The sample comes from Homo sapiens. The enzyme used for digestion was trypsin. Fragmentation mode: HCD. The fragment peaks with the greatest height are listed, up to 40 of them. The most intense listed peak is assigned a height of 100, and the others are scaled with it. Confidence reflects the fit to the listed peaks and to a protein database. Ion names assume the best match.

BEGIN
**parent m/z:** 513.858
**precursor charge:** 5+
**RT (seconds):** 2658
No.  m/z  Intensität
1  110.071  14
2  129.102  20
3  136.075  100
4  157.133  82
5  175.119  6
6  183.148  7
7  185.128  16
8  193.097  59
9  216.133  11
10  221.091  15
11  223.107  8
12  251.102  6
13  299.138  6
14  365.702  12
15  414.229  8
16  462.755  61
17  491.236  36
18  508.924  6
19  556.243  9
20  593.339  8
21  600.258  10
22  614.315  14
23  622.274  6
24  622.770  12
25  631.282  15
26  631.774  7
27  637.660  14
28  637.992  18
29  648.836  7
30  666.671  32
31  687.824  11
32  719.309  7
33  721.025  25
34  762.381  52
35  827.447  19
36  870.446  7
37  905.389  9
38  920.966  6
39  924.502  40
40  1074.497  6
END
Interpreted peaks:
* 175.119 = y1 +R
* 593.339 = y5
* 365.702 = y6^2 +H
* 827.447 = y7 +P
* 414.229 = y7^2
* 924.502 = y8 +P
* 462.755 = y8^2
* 762.381 = y13^2
* 637.660 = y17^3
* 666.671 = y18^3 +S
* 721.025 = y19^3 +Y
* 185.128 = b2 +AI
* 157.133 = a2
* 193.097 = internal GY-CO
* 216.133 = internal SK
* 221.091 = internal GY
* 223.107 = internal YS-CO
* 251.102 = internal YS
* 600.258 = internal PMSFH
* 110.071 = imm(H)
* 136.075 = imm(Y)
* 637.992 = y17^3+i
Interpretation: AIGYYSATSKPMSFHPPHYLAAR [probable, 90%]
Elemental formula: C119H173N31O31S
Protein's organism: Homo sapiens
Neutral mass: 2564.254 Da
Residues the ladder does not order: A1-I2, G3-Y4, A7-K10, P11-H15, Y19-A22